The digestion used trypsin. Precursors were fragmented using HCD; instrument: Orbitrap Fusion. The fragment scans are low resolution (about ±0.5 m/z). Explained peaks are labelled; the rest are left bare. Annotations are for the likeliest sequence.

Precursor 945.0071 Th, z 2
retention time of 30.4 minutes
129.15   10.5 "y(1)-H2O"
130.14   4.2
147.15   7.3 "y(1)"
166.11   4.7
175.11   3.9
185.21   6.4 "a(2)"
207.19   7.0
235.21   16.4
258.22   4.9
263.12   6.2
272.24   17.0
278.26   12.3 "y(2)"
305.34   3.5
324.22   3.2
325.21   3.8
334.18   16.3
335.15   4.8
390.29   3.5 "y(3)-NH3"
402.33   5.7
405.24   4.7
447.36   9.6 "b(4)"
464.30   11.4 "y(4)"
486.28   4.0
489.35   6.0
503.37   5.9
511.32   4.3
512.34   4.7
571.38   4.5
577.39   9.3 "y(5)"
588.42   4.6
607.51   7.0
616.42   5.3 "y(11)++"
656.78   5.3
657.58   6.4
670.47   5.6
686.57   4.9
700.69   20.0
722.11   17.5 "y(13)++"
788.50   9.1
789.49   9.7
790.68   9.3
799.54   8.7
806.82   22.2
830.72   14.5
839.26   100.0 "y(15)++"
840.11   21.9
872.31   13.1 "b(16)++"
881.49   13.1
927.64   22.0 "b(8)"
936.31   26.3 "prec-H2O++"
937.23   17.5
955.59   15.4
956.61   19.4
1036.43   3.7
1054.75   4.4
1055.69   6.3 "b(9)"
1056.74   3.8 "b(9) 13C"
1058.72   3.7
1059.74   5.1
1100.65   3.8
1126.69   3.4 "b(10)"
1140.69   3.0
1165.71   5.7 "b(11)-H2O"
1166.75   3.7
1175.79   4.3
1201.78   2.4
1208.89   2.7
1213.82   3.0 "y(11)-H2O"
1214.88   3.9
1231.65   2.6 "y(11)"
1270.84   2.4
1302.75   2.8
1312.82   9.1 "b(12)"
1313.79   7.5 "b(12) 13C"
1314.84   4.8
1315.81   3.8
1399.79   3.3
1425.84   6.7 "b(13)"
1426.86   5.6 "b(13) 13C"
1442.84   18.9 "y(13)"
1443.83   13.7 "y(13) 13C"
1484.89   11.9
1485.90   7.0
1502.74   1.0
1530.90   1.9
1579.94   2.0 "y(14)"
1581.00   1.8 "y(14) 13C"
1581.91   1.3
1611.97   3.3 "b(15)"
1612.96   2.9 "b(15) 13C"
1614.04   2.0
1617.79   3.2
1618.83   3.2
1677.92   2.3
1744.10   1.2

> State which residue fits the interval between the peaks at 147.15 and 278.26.
Peak-to-peak difference 131.11; matches methionine (M), residue mass 131.04.

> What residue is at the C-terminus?
Residue: lysine (K).

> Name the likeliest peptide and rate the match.
#1 VLPHPNRIQAGEIGEMK - almost certain

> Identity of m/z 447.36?
Peak at m/z 447.36, assigned b(4): the first 4 residues (VLPH), charge 1+.

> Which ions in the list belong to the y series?
y1, y2, y4, y5, y11, y13, y14 and y15.